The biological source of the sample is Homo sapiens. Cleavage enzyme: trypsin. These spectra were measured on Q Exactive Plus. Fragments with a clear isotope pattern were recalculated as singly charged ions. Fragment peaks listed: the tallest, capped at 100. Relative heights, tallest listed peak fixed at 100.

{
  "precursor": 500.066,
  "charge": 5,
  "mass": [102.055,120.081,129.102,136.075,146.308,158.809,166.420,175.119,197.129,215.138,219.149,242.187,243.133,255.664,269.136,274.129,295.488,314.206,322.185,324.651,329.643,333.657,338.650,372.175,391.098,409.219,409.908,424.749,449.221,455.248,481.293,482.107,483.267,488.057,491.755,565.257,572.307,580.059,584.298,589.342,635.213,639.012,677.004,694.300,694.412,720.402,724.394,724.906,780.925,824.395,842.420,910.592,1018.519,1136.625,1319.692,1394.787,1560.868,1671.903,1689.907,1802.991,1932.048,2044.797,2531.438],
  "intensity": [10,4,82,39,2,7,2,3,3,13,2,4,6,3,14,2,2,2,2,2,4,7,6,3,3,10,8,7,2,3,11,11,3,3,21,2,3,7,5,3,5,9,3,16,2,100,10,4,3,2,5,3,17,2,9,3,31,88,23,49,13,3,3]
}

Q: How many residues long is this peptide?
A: The peptide is 21 residues long.

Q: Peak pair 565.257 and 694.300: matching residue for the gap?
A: Peak-to-peak difference 129.043; matches glutamate (E), residue mass 129.043.

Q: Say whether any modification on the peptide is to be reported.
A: No modifications to list.

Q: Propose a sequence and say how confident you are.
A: YKDGTELELKENDIKPLTSFR, 99%

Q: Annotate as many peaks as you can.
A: 102.055 is imm. E | 120.081 is imm. F | 136.075 is imm. Y | 175.119 is y1 | 197.129 is internal LT-H2O | 215.138 is internal LT | 242.187 is internal LK | 243.133 is internal EL | 274.129 is b5-H2O^2 | 322.185 is y2 | 338.650 is b6-H2O^2 | 372.175 is internal ELE | 409.219 is y3 | 424.749 is y7^2 | 481.293 is y8^2 | 483.267 is y12^3 | 565.257 is b5 | 694.300 is b6 | 720.402 is y6 | 724.394 is y12^2 | 1319.692 is y11 | 1560.868 is y13 | 1671.903 is y14-H2O | 1689.907 is y14 | 1802.991 is y15 | 1932.048 is y16